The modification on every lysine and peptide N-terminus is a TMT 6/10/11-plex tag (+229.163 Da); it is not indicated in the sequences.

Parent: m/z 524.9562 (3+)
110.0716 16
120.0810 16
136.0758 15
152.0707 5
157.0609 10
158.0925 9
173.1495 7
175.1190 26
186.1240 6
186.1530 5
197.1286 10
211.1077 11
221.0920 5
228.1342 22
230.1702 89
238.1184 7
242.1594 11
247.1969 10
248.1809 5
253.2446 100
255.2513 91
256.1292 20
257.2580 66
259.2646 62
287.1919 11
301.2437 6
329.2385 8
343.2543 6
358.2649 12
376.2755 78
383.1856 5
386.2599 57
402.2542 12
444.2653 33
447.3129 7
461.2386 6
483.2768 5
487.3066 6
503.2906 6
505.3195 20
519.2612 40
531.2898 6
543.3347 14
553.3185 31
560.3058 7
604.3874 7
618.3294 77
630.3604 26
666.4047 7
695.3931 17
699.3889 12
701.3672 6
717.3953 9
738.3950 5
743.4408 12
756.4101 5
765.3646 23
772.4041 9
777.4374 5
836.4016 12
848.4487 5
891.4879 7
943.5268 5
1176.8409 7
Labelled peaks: 158.0925 (y1-NH3); 175.1190 (y1); 230.1702 (tag ion); 287.1919 (b1); 358.2649 (a2); 386.2599 (b2); 531.2898 (y4); 695.3931 (b5-CH4SO); 743.4408 (y6)
Candidate: GVPM(ox)EALVEQVR (90%)
Modified residues: oxidation on M4
Formula: C65[13C]4H118N17[15N]O21S
Precursor mass error: -4.9 ppm
Precursor neutral mass: 1571.847 Da
Order taken from the database: P3-A6, L7-V8, E9-V11

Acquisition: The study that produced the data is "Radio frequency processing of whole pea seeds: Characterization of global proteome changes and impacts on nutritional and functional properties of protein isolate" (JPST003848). The material is from Lathyrus oleraceus subsp. oleraceus. Experimental condition: material: seed protein isolate. The protease here was trypsin. Mass spectrometer: Q Exactive.